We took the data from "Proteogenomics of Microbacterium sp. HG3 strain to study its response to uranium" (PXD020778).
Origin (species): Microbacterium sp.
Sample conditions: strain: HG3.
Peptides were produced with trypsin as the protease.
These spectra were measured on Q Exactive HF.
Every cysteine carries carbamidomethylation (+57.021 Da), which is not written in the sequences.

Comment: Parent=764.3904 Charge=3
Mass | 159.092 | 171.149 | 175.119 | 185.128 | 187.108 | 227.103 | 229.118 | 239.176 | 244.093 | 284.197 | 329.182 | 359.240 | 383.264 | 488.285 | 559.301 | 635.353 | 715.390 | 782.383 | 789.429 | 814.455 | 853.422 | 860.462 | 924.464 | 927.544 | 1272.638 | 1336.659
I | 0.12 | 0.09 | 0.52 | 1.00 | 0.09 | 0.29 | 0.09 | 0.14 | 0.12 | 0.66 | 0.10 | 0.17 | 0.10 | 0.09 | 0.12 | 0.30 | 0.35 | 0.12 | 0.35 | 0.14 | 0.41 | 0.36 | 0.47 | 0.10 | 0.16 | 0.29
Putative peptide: ALVVGADLTDPESVAAM[+15.9949]FEAIR (confidence 99%)
Molecular formula: C100H163N25O34S
Calculated mass: 2290.1515 Da
Observed mass: 2290.149 Da
Order not shown by the fragments: A1-L2, G5-D10, P11-V14, A20-I21
Marked peaks: {"b2": 185.128, "b3": 284.197, "y1": 175.119, "y8": 924.464, "y7": 853.422, "y8-CH4SO": 860.462, "y7-CH4SO": 789.429, "y5": 635.353, "y12": 1336.659, "int(PE)": 227.103, "y3": 359.240, "int(GAD)": 244.093, "y6": 782.383, "int(SVAA)": 329.182, "b4": 383.264, "int(SV)": 187.108, "y4": 488.285, "int(DL)": 229.118}